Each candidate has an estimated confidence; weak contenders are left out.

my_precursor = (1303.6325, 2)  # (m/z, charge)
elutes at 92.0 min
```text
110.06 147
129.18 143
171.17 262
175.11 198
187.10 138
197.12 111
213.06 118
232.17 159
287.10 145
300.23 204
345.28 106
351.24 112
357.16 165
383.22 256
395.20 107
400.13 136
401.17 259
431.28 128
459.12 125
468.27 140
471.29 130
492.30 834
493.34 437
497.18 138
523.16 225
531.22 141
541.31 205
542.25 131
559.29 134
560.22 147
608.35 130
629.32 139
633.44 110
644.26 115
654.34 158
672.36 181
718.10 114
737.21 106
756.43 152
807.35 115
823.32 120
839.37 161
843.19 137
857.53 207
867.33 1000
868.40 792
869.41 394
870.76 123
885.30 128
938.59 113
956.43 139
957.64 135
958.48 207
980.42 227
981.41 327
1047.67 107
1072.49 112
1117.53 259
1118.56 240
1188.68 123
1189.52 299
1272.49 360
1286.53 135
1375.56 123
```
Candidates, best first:
1) AVETIDFM(+15.99)TAHWAHLPYDFLGR, 99%
Elemental formula: C121H172N30O33S | Monoisotopic mass: 2605.2424 Da | Error: +3.1 ppm | Matched intensity: 33% | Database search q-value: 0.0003 | Measured neutral mass: 2605.250 Da | Stretches of unproven order: A1-V2, I5-D6, F7-A10, H11-W12, P16-D18
Interpreted peaks: y1 (175.11), y2 (232.17), y3 (345.28), y4 (492.30), y7 (867.33), y8 (980.42), y9 (1117.53), y10 (1188.68), y12^2 (756.43), b2 (171.17), b3 (300.23), b4 (401.17), b6 (629.32), b4-H2O (383.22), Imm-H (110.06)

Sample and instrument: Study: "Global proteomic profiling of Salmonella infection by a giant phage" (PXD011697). Taxonomy: Salmonella phage SPN3US. Sample details: material: cells; medium: M9CA medium with glucose. Protein digestion was performed with trypsin. Source instrument: Orbitrap Fusion Lumos. Fragments were measured at unit resolution, so match them within 0.5 m/z.